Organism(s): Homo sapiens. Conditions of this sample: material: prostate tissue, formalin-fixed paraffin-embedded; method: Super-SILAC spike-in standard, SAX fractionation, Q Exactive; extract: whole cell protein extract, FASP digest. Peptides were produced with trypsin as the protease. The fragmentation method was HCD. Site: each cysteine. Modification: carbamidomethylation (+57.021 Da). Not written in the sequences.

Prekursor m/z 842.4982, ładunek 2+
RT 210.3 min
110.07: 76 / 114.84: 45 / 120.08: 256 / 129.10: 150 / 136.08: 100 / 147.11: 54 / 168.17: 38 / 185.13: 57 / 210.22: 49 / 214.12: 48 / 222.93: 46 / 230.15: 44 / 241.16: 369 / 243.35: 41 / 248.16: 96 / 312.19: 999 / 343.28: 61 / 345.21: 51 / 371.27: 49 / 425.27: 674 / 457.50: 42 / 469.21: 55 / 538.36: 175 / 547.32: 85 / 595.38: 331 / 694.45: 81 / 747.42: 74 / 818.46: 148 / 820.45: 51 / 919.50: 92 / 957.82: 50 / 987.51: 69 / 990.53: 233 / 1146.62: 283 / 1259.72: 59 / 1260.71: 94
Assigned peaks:
- 129.10: y1-H2O
- 147.11: y1
- 185.13: int(AL)
- 230.15: y2-H2O
- 241.16: b2
- 248.16: y2
- 312.19: b3
- 425.27: b4
- 538.36: b5
- 595.38: b6
- 694.45: b7
- 747.42: y7
- 818.46: y8
- 919.50: y9
- 990.53: y10
- 1146.62: y12
- 1259.72: y13
Best hit: (ac)-VVALIGVATAADTLVTK
Confidence in the match: almost certain, 99%
Molecular formula: C76H134N18O24 | Theoretical neutral mass: 1682.9818 Da | Intensity explained: 75% | Source protein: Palmitoyl-protein thioesterase ABHD10, mitochondrial (ABHD10, Q9NUJ1) | Measured neutral mass: 1682.982 Da | Order taken from the database: V1-V2, A11-V15